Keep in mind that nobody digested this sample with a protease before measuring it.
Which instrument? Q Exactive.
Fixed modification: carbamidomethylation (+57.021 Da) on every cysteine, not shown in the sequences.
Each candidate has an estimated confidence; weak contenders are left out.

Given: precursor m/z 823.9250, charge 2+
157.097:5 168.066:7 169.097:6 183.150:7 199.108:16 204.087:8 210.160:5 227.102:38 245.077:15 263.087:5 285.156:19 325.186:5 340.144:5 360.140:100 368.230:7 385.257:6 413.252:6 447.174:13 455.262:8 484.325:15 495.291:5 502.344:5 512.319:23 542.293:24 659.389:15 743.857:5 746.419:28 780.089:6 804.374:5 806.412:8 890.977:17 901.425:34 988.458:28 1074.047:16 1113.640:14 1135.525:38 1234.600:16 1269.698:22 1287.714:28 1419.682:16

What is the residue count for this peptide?
Residues: 16.

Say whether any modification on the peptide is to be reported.
Modifications to report: none.

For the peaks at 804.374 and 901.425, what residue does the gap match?
The gap comes to 97.051. The residue that fits is proline (P), residue mass 97.053.

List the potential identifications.
- KVNAVFSPKAASSPED (almost certain)

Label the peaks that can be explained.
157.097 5 ?
168.066 7 ?
169.097 6 ?
183.150 7 ?
199.108 16 int PE-CO
204.087 8 ?
210.160 5 b_2-H2O
227.102 38 int PE
245.077 15 y_2-H2O
263.087 5 y_2
285.156 19 int VNA
325.186 5 b_3-NH3
340.144 5 ?
360.140 100 y_3
368.230 7 int PKAA
385.257 6 a_4
413.252 6 b_4
447.174 13 y_4
455.262 8 int PKAAS
484.325 15 a_5
495.291 5 b_5-NH3
502.344 5 ?
512.319 23 b_5
542.293 24 int PKAASS
659.389 15 b_6
743.857 5 ?
746.419 28 b_7
780.089 6 ?
804.374 5 y_8
806.412 8 ?
890.977 17 ?
901.425 34 y_9
988.458 28 y_10
1074.047 16 ?
1113.640 14 b_11
1135.525 38 y_11
1234.600 16 y_12
1269.698 22 b_13-H2O
1287.714 28 b_13
1419.682 16 y_14

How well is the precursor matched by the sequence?
Taking 823.9229 as the calculated m/z, the error equals +2.6 ppm.

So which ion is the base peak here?
What appears at m/z 360.140 is y_3, namely the last 3 residues (PED), charge 1+.